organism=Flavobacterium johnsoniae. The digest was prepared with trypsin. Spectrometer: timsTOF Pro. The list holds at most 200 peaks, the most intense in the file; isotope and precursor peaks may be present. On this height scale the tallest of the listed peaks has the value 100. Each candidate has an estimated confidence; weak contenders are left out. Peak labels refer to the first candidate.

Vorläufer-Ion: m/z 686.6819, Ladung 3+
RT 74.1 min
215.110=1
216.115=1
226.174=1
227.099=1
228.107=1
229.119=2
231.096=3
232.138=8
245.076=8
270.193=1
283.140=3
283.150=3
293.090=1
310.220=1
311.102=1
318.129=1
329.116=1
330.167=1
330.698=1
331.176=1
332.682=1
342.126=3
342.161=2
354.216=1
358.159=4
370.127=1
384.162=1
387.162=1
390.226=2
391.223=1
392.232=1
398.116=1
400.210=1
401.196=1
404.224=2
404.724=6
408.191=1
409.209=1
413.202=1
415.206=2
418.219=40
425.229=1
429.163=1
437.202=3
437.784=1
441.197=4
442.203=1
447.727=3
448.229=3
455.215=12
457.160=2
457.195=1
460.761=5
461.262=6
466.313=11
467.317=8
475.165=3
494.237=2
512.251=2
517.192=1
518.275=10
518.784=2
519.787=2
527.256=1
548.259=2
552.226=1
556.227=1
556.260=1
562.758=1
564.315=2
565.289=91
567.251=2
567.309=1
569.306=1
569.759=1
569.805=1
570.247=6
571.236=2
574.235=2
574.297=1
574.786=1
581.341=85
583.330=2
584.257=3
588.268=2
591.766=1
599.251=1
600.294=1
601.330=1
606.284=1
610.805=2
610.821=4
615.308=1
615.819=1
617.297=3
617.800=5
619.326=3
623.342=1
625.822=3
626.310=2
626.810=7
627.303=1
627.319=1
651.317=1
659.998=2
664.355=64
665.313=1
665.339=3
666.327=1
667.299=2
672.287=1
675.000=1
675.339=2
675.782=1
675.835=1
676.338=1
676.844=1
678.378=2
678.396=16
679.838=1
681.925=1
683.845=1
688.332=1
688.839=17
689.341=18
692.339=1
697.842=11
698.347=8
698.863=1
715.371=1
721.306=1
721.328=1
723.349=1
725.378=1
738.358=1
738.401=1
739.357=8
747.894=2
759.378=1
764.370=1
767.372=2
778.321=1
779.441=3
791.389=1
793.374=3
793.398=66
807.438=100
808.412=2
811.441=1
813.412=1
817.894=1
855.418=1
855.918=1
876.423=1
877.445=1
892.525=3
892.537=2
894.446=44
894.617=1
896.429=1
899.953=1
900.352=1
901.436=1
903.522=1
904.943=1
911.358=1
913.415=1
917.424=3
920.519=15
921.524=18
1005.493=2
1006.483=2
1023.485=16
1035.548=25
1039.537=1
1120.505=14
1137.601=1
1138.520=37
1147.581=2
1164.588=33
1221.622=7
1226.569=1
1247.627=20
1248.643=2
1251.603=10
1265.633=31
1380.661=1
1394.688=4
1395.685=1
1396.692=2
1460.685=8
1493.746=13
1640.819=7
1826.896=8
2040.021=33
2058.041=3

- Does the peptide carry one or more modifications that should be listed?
  The answer is no.

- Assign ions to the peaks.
  232.138 [y2] | 418.219 [y3] | 565.289 [y4] | 283.150 [y4++] | 664.355 [y5] | 332.682 [y5++] | 793.398 [y6] | 894.446 [y7] | 447.727 [y7++] | 1023.485 [y8] | 512.251 [y8++] | 1138.520 [y9] | 569.759 [y9++] | 1251.603 [y10] | 626.310 [y10++] | 1380.661 [y11] | 739.357 [y12++] | 270.193 [b2] | 466.313 [b4] | 581.341 [b5] | 678.396 [b6] | 807.438 [b7] | 404.224 [b7++] | 920.519 [b8] | 460.761 [b8++] | 1035.548 [b9] | 518.275 [b9++] | 1164.588 [b10] | 1265.633 [b11] | 1394.688 [b12] | 697.842 [b12++] | 1493.746 [b13] | 1640.819 [b14] | 1826.896 [b15] | 215.110 [y2-NH3] | 400.210 [y3-H2O] | 401.196 [y3-NH3] | 548.259 [y4-NH3] | 1120.505 [y9-H2O] | 617.297 [y10-H2O++] | 1460.685 [y12-NH3] | 564.315 [b5-NH3] | 330.698 [b6-H2O++] | 1247.627 [b11-H2O] | 688.839 [b12-H2O++] | 904.943 [b15-H2O++] | 779.441 [a7] | 892.525 [a8] | 2058.041 [prec] | 229.119 [internal ID] | 231.096 [internal ET] | 245.076 [internal DE] | 330.167 [internal TEV] | 358.159 [internal EID] | 409.209 [internal PVDP] | 441.197 [internal VDPE] | 455.215 [internal DPEI] | 475.165 [internal DETE] | 584.257 [internal PEIDE] | 442.203 [internal VDPE 13C] | 448.229 [y7++ 13C] | 461.262 [b8++ 13C] | 617.800 [y10-H2O++ 13C] | 689.341 [b12-H2O++ 13C] | 698.347 [b12++ 13C] | 1395.685 [b12 13C]

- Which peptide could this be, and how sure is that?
  1. RLPVDPEIDETEVFWGR: 99%